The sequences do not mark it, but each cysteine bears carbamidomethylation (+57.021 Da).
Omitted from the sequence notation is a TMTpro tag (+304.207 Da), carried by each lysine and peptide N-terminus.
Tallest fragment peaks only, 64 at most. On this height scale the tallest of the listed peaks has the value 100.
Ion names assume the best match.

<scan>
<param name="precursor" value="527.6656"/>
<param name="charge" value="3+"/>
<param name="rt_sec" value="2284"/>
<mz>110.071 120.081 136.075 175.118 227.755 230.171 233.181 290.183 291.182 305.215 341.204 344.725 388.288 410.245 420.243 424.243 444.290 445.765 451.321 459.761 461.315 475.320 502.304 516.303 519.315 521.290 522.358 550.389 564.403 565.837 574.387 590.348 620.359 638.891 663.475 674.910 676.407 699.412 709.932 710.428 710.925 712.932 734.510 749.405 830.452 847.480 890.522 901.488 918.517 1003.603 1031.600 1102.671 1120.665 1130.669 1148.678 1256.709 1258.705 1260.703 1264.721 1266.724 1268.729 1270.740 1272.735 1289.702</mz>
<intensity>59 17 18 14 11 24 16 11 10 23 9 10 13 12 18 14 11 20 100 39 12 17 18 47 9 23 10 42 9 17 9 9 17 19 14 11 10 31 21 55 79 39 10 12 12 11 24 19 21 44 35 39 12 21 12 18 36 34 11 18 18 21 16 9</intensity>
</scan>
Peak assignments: 451.321 -> y1 +K; 550.389 -> y2 +V; 663.475 -> y3 +L; 734.510 -> y4 +A; 1120.665 -> y8; 461.315 -> b1 +R; 847.480 -> b5; 424.243 -> b5^2+; 918.517 -> b6 +A; 459.761 -> b6^2+; 1031.600 -> b7 +L; 516.303 -> b7^2+; 1130.669 -> b8 +V; 565.837 -> b8^2+; 1102.671 -> y8-H2O; 699.412 -> b4-NH3; 830.452 -> b5-NH3; 901.488 -> b6-NH3; 890.522 -> a6; 1003.603 -> a7; 305.215 -> tag ion
Plausible peptides:
#1 RPSAMALVK, confident
Error: +1.3 ppm; Matched intensity: 41%; Backbone bonds with an ion: 5 of 8; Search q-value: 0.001; Protein: Wee1-like protein kinase (WEE1, P30291); Protein's organism: Homo sapiens; Order not shown by the fragments: P2-M5

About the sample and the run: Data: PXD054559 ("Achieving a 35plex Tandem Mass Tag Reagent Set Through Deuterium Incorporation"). Species sampled: Homo sapiens. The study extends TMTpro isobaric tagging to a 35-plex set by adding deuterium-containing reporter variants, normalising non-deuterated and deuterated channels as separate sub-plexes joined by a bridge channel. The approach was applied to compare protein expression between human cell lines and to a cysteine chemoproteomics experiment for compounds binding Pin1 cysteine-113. The proteins were cleaved with trypsin. Fragmentation = HCD.